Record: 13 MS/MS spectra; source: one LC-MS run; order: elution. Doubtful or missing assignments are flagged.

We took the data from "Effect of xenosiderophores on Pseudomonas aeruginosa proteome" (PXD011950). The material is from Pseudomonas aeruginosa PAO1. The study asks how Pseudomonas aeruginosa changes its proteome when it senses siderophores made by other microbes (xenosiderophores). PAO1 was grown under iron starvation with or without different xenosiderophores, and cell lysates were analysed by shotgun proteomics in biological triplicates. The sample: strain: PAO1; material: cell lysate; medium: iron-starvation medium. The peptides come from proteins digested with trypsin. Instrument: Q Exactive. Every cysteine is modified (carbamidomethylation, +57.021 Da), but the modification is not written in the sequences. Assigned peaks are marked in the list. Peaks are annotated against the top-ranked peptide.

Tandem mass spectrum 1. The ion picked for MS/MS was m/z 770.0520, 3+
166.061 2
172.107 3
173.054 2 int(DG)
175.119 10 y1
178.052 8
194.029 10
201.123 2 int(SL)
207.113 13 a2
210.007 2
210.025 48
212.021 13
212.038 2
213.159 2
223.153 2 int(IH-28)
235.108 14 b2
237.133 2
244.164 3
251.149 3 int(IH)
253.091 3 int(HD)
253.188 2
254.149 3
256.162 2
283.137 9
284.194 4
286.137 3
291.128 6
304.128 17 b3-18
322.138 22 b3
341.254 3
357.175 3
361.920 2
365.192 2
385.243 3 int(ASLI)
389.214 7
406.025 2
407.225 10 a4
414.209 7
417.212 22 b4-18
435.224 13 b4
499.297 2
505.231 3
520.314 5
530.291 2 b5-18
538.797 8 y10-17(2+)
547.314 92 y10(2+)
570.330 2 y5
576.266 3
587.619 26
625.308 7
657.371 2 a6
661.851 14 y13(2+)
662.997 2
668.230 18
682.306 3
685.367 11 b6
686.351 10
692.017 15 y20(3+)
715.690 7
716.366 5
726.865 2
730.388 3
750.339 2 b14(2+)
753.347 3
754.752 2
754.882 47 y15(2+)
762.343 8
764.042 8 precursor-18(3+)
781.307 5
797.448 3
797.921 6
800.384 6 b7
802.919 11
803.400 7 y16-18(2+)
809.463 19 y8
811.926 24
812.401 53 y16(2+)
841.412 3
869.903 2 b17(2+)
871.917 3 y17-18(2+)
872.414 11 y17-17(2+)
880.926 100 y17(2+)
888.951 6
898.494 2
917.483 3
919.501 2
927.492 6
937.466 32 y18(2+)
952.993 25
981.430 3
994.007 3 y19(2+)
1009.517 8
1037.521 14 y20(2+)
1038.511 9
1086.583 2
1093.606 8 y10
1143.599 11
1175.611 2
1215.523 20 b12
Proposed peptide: YASLIHDGEGGDQRPAAPQGLR
Confidence: confident, 99%
Modified residues: none; Precursor error: -0.6 ppm; Intensity explained: 61%; Backbone bonds with an ion: 11 of 21; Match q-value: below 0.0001; Order not shown by the fragments: Y1-A2, G8-E9, G10-D12, Q13-R14, P15-A17, P18-L21

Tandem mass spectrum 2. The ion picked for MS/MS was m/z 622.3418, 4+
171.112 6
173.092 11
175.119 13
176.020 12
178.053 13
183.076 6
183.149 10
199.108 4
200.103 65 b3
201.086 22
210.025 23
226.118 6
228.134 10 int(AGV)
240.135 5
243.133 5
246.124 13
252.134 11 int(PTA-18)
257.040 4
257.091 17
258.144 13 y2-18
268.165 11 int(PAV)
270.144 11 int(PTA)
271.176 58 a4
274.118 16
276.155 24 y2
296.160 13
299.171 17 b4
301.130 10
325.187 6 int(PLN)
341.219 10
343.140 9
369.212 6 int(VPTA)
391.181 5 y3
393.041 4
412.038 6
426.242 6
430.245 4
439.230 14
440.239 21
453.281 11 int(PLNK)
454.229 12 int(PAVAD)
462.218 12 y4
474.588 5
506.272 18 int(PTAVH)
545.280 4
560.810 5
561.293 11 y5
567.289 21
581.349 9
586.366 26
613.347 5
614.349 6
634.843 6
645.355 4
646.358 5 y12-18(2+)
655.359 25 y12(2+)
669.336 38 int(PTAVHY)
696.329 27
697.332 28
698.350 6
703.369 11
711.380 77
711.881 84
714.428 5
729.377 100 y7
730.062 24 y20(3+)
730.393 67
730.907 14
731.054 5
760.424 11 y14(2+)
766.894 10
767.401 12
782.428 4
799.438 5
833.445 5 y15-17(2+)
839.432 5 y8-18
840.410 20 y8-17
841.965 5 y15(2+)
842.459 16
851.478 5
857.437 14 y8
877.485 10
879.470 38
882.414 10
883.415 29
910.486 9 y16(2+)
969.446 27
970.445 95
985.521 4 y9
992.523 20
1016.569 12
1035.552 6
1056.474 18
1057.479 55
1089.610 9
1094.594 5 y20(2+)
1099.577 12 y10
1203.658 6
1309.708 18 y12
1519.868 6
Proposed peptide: AAGVPTAVHYPIPLNKQPAVADEK
Confidence: confident, 99%
Modified residues: none; Precursor error: +2.1 ppm; Intensity explained: 36%; Backbone bonds with an ion: 14 of 23; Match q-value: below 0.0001; Order not shown by the fragments: A1-G3, P5-V8, P11-I12, P13-L14, P18-A19, E23-K24

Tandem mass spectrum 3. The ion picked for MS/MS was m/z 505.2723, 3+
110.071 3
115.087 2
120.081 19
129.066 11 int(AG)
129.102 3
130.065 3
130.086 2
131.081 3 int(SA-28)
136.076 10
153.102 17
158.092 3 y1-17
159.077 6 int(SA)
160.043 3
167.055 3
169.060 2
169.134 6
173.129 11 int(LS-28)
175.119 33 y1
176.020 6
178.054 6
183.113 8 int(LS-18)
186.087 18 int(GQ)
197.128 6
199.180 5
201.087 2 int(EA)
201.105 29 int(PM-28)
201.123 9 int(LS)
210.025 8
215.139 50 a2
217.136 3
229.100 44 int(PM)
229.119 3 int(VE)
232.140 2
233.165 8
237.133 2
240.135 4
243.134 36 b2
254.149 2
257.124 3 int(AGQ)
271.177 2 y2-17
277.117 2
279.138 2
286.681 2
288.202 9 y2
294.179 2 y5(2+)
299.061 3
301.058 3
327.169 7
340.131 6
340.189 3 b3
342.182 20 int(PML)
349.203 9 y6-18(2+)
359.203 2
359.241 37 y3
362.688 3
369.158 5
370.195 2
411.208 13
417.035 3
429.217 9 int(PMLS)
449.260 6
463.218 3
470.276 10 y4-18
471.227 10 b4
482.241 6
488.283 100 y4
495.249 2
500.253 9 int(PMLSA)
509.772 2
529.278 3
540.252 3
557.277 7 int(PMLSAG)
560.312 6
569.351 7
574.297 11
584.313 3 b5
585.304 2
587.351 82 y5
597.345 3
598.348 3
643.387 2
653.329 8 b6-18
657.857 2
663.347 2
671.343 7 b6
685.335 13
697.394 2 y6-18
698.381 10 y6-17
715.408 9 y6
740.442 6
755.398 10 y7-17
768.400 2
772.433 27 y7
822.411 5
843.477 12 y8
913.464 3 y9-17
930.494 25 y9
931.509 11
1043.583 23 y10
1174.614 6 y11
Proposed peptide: IEPMLSAGQVEALR
Confidence: confident, 99%
Modified residues: none; Precursor error: -1.3 ppm; Intensity explained: 72%; Backbone bonds with an ion: 12 of 13; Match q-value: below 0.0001; Order not shown by the fragments: I1-E2

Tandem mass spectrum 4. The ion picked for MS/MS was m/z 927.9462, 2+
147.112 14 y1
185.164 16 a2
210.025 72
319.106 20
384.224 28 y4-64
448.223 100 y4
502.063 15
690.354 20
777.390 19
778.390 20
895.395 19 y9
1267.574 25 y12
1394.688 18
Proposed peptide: VINNFMIQGGGFEPGM(+15.99)K
Confidence: likely, 80%
Next best: VINNFMIQGGGFEP(+15.99)GMK (unlikely, 5%)

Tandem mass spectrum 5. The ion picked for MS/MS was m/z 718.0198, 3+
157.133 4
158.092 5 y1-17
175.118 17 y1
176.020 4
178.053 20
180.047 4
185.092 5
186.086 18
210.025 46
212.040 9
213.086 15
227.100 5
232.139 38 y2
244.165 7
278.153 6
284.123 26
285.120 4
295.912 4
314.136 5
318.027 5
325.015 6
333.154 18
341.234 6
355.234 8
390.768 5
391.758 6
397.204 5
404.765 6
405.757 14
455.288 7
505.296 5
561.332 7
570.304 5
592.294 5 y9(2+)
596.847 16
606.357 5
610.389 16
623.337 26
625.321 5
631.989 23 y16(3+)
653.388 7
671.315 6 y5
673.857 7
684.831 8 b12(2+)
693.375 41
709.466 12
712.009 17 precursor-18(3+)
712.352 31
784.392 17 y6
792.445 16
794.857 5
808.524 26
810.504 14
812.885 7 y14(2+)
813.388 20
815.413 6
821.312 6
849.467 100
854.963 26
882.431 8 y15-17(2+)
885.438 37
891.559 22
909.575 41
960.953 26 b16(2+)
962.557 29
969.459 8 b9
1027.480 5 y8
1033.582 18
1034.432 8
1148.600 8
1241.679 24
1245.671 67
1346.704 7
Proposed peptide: EELRGPTGERNELFYEGR
Confidence: probable, 90%
Modified residues: none; Precursor error: +1.4 ppm; Intensity explained: 17%; Backbone bonds with an ion: 8 of 17; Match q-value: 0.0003; Order not shown by the fragments: L3-R4, G5-E9, N11-E12, F14-E16

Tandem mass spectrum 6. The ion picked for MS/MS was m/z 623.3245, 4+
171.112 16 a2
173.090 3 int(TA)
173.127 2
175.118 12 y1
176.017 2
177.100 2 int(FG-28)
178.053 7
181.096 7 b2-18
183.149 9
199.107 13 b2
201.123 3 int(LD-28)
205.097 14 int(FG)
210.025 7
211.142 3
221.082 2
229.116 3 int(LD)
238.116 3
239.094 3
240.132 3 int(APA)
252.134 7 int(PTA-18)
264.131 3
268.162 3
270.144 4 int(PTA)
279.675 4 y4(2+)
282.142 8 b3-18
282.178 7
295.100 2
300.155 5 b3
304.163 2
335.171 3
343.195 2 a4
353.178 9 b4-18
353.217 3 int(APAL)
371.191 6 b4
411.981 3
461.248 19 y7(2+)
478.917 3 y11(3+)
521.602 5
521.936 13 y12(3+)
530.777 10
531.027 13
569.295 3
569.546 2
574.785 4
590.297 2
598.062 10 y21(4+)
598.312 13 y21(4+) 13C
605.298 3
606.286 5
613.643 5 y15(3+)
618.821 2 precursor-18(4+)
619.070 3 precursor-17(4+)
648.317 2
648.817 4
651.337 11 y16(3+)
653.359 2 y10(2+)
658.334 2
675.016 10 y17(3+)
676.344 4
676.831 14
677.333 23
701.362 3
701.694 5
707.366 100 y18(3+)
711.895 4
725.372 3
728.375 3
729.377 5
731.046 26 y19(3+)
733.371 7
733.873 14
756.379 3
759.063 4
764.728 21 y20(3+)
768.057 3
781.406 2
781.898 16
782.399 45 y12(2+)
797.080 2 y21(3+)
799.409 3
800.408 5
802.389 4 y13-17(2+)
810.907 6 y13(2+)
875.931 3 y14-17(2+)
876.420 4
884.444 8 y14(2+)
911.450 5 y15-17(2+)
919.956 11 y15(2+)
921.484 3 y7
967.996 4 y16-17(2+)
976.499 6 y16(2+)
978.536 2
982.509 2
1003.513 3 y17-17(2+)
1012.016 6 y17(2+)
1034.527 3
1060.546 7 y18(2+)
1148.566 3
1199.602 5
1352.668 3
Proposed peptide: TPTAPALAFGEERLDYAELNRR
Confidence: confident, 99%
Modified residues: none; Precursor error: +1.0 ppm; Intensity explained: 65%; Backbone bonds with an ion: 15 of 21; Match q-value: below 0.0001; Order not shown by the fragments: R13-D15, Y16-E18, L19-R21

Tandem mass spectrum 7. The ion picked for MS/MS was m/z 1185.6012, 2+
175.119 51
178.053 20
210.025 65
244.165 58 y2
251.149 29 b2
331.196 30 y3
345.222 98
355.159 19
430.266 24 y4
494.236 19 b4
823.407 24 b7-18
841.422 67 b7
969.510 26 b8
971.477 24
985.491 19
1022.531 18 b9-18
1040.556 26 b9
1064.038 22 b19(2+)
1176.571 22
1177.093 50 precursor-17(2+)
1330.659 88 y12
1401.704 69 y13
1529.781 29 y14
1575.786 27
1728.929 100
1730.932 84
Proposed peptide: HLNEFTVKAPEDVTLMDVSPK
Confidence: probable, 90%
Modified residues: none; Precursor error: -2.5 ppm; Intensity explained: 52%; Backbone bonds with an ion: 8 of 20; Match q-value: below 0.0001; Order not shown by the fragments: H1-L2, N3-E4, F5-V7, P10-D17, P20-K21

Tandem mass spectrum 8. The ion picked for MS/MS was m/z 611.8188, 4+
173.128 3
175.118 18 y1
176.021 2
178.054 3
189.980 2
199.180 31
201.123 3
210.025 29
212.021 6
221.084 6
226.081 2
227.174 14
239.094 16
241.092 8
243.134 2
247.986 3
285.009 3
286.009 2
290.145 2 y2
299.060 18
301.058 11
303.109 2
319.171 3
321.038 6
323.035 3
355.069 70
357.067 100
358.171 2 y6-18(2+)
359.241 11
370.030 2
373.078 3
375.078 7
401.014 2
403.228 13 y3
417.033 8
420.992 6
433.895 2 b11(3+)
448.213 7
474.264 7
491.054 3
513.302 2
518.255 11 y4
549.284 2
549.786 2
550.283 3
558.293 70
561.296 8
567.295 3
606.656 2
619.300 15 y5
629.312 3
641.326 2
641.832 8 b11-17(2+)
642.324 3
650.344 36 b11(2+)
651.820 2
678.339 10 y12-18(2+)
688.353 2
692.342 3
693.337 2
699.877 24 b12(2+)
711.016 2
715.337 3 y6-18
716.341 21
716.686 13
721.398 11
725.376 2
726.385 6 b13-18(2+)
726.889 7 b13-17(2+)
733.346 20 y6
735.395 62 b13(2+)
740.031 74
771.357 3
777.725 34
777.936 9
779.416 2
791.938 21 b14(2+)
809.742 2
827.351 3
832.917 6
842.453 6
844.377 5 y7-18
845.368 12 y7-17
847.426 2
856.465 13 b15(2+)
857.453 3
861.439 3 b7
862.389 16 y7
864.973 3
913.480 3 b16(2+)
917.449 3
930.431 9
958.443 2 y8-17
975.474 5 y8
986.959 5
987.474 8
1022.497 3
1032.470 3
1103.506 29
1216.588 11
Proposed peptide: QAYREGRPIIDVALENTDLDR
Confidence: confident, 99%
Modified residues: none; Precursor error: +0.2 ppm; Intensity explained: 29%; Backbone bonds with an ion: 11 of 20; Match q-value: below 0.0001; Order not shown by the fragments: Q1-R7, P8-D11

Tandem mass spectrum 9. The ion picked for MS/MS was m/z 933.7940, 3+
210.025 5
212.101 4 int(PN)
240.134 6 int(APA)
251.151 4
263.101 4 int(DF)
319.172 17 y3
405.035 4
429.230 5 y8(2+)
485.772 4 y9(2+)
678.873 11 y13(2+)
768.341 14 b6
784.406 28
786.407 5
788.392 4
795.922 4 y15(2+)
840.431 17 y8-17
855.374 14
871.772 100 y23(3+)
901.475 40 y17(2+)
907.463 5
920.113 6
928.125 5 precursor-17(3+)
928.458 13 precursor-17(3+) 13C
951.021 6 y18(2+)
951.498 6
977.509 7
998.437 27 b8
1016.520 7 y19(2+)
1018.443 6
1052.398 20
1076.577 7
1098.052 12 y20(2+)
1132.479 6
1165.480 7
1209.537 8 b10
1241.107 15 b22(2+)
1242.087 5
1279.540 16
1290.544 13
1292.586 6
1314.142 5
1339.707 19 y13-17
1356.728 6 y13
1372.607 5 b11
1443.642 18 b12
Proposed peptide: ADFDRYMVPNYAPAAFIPVRGEGSR
Confidence: probable, 90%
Modified residues: none; Precursor error: +0.1 ppm; Intensity explained: 67%; Backbone bonds with an ion: 11 of 24; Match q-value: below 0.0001; Order not shown by the fragments: A1-D2, F3-R5, P9-N10, P13-F16, P18-E22, G23-R25

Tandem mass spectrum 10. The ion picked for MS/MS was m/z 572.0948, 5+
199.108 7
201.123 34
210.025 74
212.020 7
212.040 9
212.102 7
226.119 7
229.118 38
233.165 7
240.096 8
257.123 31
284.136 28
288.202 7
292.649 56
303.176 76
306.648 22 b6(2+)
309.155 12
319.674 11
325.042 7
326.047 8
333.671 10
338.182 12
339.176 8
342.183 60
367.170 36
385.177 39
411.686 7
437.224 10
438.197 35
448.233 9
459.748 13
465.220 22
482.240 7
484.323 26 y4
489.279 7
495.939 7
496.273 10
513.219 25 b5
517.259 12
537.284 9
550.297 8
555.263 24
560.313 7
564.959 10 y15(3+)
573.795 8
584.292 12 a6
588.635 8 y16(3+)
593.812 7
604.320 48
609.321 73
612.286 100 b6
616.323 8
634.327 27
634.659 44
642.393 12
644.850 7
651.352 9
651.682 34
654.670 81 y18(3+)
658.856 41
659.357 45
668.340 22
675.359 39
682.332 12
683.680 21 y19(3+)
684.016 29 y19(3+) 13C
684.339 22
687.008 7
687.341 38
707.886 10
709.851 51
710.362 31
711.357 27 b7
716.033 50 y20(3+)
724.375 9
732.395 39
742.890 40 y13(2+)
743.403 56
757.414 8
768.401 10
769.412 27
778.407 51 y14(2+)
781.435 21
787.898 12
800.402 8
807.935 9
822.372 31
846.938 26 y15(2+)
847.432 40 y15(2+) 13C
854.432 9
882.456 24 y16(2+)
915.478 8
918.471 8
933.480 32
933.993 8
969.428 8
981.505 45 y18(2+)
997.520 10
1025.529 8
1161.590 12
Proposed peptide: FGGHNVVPSPTAHAGLESLRDDDLVPR
Confidence: probable, 90%
Modified residues: none; Precursor error: +2.2 ppm; Intensity explained: 27%; Backbone bonds with an ion: 10 of 26; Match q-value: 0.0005; Order not shown by the fragments: F1-N5, P10-T11, G15-D23, L24-R27

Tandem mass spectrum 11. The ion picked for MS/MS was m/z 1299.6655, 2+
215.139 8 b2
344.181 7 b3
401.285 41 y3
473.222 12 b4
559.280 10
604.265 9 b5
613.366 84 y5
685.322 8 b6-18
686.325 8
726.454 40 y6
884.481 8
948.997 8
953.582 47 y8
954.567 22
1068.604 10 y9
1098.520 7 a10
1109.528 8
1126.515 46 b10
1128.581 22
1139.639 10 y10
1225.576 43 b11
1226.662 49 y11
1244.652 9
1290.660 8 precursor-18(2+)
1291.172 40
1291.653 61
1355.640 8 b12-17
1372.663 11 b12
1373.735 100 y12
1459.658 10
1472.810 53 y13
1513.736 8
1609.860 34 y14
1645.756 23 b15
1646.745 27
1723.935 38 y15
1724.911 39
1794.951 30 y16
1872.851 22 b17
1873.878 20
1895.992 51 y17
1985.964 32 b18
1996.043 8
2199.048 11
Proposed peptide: TLEEMVTANHVFSADQVLPDLLR
Confidence: confident, 99%
Modified residues: none; Precursor error: +0.2 ppm; Intensity explained: 72%; Backbone bonds with an ion: 17 of 22; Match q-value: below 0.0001; Order not shown by the fragments: T1-L2, Q16-V17, P19-D20, L21-R23

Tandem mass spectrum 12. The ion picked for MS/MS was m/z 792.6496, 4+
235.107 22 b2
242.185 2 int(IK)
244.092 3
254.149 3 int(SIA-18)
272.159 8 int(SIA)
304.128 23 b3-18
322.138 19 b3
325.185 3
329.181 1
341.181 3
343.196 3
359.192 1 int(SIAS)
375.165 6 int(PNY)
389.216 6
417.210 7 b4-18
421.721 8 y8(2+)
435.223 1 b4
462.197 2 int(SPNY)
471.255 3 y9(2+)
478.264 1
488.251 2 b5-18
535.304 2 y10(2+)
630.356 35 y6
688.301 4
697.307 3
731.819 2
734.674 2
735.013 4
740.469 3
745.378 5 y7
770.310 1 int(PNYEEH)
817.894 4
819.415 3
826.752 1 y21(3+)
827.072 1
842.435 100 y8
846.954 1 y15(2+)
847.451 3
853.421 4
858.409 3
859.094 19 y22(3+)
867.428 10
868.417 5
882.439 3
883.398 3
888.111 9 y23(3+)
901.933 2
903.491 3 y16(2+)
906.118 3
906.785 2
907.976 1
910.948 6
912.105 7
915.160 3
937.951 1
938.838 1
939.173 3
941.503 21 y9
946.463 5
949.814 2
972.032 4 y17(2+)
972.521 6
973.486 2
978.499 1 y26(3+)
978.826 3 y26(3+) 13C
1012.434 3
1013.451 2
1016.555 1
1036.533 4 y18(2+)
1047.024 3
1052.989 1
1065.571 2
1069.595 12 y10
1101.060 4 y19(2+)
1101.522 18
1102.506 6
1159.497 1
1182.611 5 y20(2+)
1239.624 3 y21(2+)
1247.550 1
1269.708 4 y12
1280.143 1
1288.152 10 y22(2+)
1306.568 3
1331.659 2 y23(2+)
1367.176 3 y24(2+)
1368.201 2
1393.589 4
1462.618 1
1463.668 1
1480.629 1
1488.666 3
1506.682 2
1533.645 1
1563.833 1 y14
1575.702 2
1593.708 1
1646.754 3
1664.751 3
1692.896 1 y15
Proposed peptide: AYSIASPNYEEHLEFFSIKVPDGPLTSR
Confidence: confident, 99%
Modified residues: none; Precursor error: +2.6 ppm; Intensity explained: 66%; Backbone bonds with an ion: 19 of 27; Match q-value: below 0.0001; Order not shown by the fragments: A1-Y2, S17-I18, G23-R28

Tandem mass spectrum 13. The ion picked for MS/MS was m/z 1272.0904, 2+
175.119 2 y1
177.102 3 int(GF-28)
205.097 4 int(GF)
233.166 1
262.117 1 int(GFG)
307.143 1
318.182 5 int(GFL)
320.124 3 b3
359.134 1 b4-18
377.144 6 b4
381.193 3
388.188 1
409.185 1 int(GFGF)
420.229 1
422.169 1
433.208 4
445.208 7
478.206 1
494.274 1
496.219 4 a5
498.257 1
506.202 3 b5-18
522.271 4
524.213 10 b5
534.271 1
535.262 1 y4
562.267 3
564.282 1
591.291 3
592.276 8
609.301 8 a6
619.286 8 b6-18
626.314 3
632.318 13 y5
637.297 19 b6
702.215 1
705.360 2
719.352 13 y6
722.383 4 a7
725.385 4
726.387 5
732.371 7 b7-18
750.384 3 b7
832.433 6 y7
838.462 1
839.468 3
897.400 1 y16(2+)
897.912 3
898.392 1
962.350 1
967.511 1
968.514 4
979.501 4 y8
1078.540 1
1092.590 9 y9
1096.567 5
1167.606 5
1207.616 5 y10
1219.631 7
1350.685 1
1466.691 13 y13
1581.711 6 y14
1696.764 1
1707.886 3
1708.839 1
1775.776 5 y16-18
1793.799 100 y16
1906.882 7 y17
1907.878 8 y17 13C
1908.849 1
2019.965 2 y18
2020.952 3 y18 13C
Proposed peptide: DGFGFLIPDDGSDDLFLSPTQMR
Confidence: confident, 99%
Modified residues: none; Precursor error: -0.9 ppm; Intensity explained: 74%; Backbone bonds with an ion: 15 of 22; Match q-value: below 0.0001; Order not shown by the fragments: D1-F3, P8-D9, G11-D13, T20-M22